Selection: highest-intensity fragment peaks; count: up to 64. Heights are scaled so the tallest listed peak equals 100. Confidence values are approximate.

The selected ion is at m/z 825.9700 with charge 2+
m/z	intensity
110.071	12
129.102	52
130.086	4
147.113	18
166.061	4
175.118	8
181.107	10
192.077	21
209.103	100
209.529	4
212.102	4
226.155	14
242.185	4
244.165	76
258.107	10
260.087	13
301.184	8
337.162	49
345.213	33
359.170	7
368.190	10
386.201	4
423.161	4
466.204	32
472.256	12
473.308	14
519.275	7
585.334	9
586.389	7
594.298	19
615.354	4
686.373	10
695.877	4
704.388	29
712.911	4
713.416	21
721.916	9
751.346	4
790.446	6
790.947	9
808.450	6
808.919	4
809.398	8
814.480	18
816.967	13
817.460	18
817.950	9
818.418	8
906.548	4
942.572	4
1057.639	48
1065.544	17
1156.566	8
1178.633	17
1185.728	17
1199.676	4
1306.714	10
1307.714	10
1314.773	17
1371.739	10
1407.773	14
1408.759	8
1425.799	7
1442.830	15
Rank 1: AHQEKPNFIIKTPK
Chance of being right: 99%
Molecular formula: C76H123N21O20
Monoisotopic mass: 1649.9253 Da
Precursor mass error: +0.1 ppm
Share of listed intensity explained: 82%
Backbone bonds with an ion: 10 of 13
Protein match: Histidine--tRNA ligase, mitochondrial (HARS2, P49590)
Residues: 48-61
Assigned peaks: H immonium (110.071); y1-H2O (129.102); y1-NH3 (130.086); y1 (147.113); a2 (181.107); b2 (209.103); internal-PN (212.102); y2-H2O (226.155); internal-IK (242.185); y2 (244.165); internal-QE (258.107); b3 (337.162); y3 (345.213); internal-PNF (359.170); internal-QEK-H2O (368.190); internal-QEK (386.201); b4 (466.204); internal-PNFI (472.256); y4 (473.308); internal-PNFII (585.334); y5 (586.389); b5 (594.298); b12-NH3(2+) (695.877); b12(2+) (704.388); y12-H2O(2+) (712.911); y12-NH3(2+) (713.416); y12(2+) (721.916); y13(2+) (790.446); y13(2+) isotope (790.947); precursor-H2O(2+) (816.967); precursor-NH3(2+) (817.460); y8-H2O (942.572); y9 (1057.639); b9 (1065.544); b10 (1178.633); y10 (1185.728); b11 (1306.714); b11 isotope (1307.714); y11 (1314.773); b12 (1407.773); y12-NH3 (1425.799); y12 (1442.830)

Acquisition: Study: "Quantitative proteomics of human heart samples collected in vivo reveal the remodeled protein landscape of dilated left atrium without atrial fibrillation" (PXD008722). The sample was obtained from Homo sapiens. Sample conditions: material: right atrium biopsy; clinical group: mitral valve regurgitation; fraction: 10. Enzymatic digestion was performed using trypsin. The spectra come from Q Exactive, and fragmentation was by HCD.